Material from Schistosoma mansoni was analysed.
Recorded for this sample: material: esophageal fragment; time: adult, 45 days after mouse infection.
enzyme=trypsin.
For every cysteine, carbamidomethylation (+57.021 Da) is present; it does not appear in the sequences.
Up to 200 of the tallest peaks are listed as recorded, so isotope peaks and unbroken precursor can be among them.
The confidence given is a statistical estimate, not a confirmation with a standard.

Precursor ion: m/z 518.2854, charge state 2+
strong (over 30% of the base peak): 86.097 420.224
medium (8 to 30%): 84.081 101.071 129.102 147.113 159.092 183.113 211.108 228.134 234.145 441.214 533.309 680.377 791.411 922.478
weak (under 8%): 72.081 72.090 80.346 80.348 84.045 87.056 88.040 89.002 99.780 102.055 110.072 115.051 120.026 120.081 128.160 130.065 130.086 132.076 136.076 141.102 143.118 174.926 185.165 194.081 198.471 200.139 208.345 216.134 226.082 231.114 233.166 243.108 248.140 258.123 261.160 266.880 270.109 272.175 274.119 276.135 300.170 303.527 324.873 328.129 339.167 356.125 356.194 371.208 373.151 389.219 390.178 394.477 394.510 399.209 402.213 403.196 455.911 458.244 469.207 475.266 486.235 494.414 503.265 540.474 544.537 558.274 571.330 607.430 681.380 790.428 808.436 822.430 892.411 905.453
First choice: LNQFIWSK 99%
PTMs: none
Formula: C50H74N12O12
Monoisotopic mass: 1034.5549 Da
Precursor error: +1.3 ppm
Bond coverage: 7 of 7
Protein match: Large ribosomal subunit protein eL31 (G4LWK0)
Species: Schistosoma mansoni
Residues whose order the peaks leave open: none
Ions assigned: y1+ (147.113); y2+ (234.145); y3+ (420.224); y4+ (533.309); y5+ (680.377); y6+ (808.436); y7+ (922.478); b2+ (228.134); b3+ (356.194); b4+ (503.265); y1-H2O+ (129.102); y1-NH3+ (130.086); y2-H2O+ (216.134); y3-H2O+ (402.213); y3-NH3+ (403.196); y6-H2O+ (790.428); y6-NH3+ (791.411); y7-NH3+ (905.453); b2-NH3+ (211.108); b3-NH3+ (339.167); b4-NH3+ (486.235); a2+ (200.139); a4+ (475.266); internal FI-CO (233.166); internal NQ (243.108); internal QF-CO (248.140); internal FI (261.160); internal IW-CO (272.175); internal WS (274.119); internal QF (276.135); internal IW (300.170); internal QFI (389.219); internal NQF (390.178); imm(Q-NH3) (84.045); imm(K-NH3) (84.081); imm(L/I) (86.097); imm(N) (87.056); imm(Q) (101.071); imm(F) (120.081); imm(W) (159.092); y5+ isotope (681.380)